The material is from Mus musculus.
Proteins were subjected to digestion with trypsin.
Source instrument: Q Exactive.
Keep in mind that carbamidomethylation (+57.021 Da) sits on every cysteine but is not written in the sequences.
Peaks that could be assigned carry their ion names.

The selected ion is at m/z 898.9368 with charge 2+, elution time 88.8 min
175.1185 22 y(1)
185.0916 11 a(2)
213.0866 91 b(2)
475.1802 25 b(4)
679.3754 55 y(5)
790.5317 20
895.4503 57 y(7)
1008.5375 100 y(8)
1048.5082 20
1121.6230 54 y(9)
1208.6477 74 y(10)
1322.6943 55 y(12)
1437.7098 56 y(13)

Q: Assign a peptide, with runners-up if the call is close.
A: PDFDGGSIITDYLVER (secure)

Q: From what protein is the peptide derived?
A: Titin (Ttn, A2ASS6), residues 29275 to 29290.